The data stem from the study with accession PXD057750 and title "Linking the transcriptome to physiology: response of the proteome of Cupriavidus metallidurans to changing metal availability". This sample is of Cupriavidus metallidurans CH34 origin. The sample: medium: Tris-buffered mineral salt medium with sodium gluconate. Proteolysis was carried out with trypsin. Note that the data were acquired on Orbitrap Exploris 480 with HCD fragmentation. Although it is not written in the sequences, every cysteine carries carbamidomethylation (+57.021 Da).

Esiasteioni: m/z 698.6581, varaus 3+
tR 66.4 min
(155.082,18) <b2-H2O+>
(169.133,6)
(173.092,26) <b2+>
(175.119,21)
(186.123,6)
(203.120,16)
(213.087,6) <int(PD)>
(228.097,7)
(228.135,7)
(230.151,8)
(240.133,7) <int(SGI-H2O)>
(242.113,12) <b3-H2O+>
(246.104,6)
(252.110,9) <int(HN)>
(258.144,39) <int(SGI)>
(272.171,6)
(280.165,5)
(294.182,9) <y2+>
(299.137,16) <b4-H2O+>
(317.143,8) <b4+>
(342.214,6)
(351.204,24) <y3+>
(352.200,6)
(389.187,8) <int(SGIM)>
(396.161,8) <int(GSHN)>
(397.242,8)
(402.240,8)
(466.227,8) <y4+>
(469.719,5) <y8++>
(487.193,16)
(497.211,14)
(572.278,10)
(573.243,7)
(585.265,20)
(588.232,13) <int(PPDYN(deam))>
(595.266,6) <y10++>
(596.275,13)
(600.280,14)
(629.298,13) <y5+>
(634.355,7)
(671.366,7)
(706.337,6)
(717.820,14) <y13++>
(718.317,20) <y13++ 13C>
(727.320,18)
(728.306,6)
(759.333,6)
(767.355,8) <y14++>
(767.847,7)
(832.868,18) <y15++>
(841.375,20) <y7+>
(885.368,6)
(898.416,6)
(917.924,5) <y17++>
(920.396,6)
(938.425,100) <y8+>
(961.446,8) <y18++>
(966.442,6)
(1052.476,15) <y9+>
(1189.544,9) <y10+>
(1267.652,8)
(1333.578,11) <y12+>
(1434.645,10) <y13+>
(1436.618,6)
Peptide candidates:
- ATSGIMVTGSHNPPDYN(deam)GFK	confident
Matched intensity: 61% | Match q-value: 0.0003 | Protein's organism: Cupriavidus metallidurans | Measured neutral mass: 2092.952 Da